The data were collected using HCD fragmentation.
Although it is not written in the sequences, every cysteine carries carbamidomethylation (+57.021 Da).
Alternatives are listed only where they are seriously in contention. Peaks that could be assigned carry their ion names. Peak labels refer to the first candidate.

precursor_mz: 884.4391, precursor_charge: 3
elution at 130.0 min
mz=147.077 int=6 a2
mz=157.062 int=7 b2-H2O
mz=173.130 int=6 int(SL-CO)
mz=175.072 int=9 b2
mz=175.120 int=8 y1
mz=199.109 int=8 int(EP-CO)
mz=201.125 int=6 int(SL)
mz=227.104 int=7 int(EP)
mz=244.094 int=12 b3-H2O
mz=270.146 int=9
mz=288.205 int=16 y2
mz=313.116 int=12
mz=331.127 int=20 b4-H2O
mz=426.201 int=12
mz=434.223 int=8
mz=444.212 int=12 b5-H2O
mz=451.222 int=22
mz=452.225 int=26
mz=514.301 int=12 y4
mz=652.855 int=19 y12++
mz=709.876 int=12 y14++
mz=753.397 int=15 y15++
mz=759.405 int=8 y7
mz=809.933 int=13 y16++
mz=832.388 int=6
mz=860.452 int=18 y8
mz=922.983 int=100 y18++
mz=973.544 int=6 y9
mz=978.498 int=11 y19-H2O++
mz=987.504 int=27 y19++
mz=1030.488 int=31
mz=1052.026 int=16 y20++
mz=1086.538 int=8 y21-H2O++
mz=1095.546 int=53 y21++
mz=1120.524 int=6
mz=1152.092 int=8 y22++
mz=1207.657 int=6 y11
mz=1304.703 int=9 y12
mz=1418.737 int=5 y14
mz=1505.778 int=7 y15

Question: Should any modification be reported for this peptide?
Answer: No, nothing to report.

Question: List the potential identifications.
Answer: SSSSLSEEPELSGGPPHITSSAPELR
How sure: firm

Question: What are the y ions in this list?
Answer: y1, y2, y4, y7, y8, y9, y11, y12, y14, y15, y16, y18, y19, y20, y21 and y22.